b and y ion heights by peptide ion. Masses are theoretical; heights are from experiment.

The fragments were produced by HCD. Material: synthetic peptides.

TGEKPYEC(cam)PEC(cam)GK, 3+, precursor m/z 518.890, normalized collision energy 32
147.113	15% = y1
159.076	19% = b2
204.134	15% = y2
288.119	5% = b3
295.634	30% = y5^2
364.165	41% = y3
375.649	9% = y6^2
403.190	11% = b7^2
416.214	4% = b4
483.205	4% = b8^2
493.208	23% = y4
570.228	10% = y9^2
590.260	100% = y5
634.276	14% = y10^2
676.330	14% = b6
698.797	3% = y11^2
727.308	23% = y12^2
750.291	20% = y6
805.373	33% = b7
879.333	3% = y7
965.403	4% = b8
1139.450	15% = y9

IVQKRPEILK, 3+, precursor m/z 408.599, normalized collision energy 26
147.113	13% = y1
213.160	11% = b2
260.197	6% = y2
300.192	1% = y5^2
313.211	2% = b5^2
341.218	1% = b3
373.281	2% = y3
378.242	3% = y6^2
426.259	3% = b7^2
442.290	14% = y7^2
469.313	3% = b4
482.801	9% = b8^2
506.319	98% = y8^2
539.343	7% = b9^2
555.853	100% = y9^2
599.376	3% = y5
755.477	1% = y6
851.510	3% = b7
883.572	2% = y7
964.594	5% = b8
1011.631	1% = y8